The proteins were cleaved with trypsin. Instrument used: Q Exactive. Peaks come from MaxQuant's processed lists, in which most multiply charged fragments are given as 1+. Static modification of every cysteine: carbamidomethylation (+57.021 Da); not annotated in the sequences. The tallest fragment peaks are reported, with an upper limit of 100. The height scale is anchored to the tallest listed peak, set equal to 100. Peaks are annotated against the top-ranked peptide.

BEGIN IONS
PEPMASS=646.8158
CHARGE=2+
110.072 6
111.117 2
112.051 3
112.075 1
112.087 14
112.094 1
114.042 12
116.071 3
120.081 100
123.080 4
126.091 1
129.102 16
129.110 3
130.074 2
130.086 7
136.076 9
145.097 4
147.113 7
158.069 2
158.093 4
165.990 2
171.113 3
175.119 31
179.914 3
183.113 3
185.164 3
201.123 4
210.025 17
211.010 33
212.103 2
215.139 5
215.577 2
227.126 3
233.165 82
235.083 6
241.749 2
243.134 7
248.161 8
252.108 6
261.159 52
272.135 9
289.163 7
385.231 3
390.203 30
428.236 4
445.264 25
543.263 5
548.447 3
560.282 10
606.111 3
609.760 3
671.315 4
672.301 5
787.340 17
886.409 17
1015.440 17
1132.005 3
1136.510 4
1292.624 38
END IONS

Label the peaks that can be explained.
175.119 -> y1, 289.163 -> y2, 445.264 -> y3, 261.159 -> b2, 390.203 -> b3, 158.093 -> y1-NH3, 272.135 -> y2-NH3, 428.236 -> y3-NH3, 543.263 -> y4-NH3, 671.315 -> y5-H2O, 672.301 -> y5-NH3, 787.340 -> y6-NH3, 886.409 -> y7-NH3, 1015.440 -> y8-NH3, 233.165 -> a2, 1292.624 -> p, 215.139 -> int. LE-CO, 243.134 -> int. LE, 112.087 -> immonium R-NH3, 120.081 -> immonium F

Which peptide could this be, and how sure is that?
FLEVDEDRNR (confident, 99%)

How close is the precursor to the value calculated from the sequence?
The computed m/z is 646.8151; the error is therefore +1.1 ppm.